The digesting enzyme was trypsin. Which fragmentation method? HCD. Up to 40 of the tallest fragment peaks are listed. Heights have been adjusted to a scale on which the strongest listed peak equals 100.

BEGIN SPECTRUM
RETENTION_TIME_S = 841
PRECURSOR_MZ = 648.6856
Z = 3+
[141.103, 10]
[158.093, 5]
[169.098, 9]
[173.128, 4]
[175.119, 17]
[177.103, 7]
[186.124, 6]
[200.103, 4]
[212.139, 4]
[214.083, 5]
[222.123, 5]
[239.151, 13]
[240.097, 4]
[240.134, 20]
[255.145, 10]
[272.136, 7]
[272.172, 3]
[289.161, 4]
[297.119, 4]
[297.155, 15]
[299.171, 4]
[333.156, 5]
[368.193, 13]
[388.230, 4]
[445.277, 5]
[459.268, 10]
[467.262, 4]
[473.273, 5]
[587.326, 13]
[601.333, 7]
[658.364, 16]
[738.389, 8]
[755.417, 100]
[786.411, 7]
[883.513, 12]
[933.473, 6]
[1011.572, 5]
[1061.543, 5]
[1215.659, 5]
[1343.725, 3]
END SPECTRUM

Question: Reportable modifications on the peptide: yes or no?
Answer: Nope.

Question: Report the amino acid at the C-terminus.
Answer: R, arginine.

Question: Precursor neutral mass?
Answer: By the relation M = (m/z − 1.00728) × 3, M is 1943.035 Da.

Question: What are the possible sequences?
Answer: KGSSLQQGFQKPAQAVNR
How sure: confident, 99%

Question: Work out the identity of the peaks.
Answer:
158.093 → y1-NH3+
169.098 → b2-NH3+
175.119 → y1+
186.124 → b2+
200.103 → int AQ
255.145 → b3-H2O+
272.136 → y2-NH3+
289.161 → y2+
297.155 → int PAQ
299.171 → int QAV
333.156 → int QGF
368.193 → int PAQA
388.230 → y3+
445.277 → a5+
459.268 → y4+
467.262 → int PAQAV
473.273 → b5+
587.326 → y5+
601.333 → b6+
658.364 → y6+
738.389 → y7-NH3+
755.417 → y7+
786.411 → b8+
883.513 → y8+
933.473 → b9+
1011.572 → y9+
1061.543 → b10+
1215.659 → y11+
1343.725 → y12+

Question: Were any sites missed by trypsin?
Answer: Cleavage was missed after K1, for a total of 1.

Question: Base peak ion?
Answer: Assignment for m/z 755.417: y7+, i.e. the last 7 residues (PAQAVNR), charge 1+.